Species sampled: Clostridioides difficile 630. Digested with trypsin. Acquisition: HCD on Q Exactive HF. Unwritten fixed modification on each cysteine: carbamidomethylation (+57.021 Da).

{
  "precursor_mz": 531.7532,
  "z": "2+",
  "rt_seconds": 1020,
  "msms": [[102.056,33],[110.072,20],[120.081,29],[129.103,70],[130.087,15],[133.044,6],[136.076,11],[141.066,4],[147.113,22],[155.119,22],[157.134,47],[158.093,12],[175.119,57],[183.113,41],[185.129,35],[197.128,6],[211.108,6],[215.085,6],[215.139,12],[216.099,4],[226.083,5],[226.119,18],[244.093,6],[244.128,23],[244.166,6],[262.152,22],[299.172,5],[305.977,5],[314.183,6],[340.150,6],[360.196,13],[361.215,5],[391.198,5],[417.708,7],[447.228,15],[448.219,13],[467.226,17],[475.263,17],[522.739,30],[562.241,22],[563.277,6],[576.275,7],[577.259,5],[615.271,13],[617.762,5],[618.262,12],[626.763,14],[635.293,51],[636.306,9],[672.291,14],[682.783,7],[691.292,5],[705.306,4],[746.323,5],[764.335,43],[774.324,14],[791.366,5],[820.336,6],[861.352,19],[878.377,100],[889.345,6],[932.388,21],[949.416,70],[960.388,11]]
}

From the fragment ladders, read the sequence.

Precursor: m/z 531.7532; charge: 2+; neutral mass: 1061.492 Da.

y series | from C-terminus | start H2O + H+ (19.018):
y1 175.119: +156.101 = R
y2 262.152: +87.033 = S
y3 361.215: +99.063 = V
y4 475.263: +114.048 = N
y5 635.293: +160.030 = C(+57.02)
y6 764.335: +129.042 = E
y7 878.377: +114.042 = N
y8 949.416: +71.039 = A
MH+ exceeds the last y ion by 113.08, corresponding to L/I

The b ladder begins at 1.007 (a proton) and is read from the N-terminus:
b2 185.129: +184.122 = a gap consistent with A + L/I
b3 299.172: +114.043 = N

Match = IANECNVSR, mass (calc.) = 1061.492 Da. The masses do not tell L from I, so that choice is not read from the ladders.

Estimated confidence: firm, 99%
Fragment assignments: 102.056 = E immonium, 133.044 = C(cam) immonium, 157.134 = a2, 158.093 = y1-NH3, 175.119 = y1, 185.129 = b2, 216.099 = NE-CO internal, 226.083 = NE-H2O internal, 244.093 = NE internal, 262.152 = y2, 299.172 = b3, 361.215 = y3, 475.263 = y4, 618.262 = y5-NH3, 635.293 = y5, 746.323 = y6-H2O, 764.335 = y6, 861.352 = y7-NH3, 878.377 = y7, 932.388 = y8-NH3, 949.416 = y8